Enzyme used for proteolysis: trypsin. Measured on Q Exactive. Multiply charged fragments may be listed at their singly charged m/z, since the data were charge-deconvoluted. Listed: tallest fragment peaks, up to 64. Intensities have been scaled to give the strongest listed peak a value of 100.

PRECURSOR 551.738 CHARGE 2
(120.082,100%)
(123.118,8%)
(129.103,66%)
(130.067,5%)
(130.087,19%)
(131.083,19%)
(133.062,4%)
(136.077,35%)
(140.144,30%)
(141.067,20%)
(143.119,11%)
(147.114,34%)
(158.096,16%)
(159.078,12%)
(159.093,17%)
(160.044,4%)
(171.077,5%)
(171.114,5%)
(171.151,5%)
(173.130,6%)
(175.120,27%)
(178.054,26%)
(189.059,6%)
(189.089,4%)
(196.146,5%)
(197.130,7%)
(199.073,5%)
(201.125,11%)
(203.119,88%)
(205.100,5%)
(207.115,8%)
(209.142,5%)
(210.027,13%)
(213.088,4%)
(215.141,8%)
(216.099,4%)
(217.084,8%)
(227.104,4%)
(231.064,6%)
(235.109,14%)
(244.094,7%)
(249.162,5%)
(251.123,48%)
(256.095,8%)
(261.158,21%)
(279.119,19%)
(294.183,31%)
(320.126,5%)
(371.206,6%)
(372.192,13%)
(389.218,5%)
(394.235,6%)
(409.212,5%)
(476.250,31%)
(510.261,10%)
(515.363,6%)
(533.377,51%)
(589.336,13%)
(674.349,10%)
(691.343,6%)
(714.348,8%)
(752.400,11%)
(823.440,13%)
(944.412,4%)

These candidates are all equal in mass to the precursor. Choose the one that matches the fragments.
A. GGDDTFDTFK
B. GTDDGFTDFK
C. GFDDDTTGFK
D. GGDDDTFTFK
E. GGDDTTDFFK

Answer: B

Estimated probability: 0.99
What each peak is: y1 +K (147.114); y2 +F (294.183); y3 +D (409.212); y4 +T (510.261); y6 +GF (714.348); y8 +DD (944.412); b2 +GT (159.078); y1-H2O (129.103); y1-NH3 (130.087); b2-H2O (141.067); b3-H2O (256.095); a2 (131.083); int(DGF) (320.126); immonium F (120.082)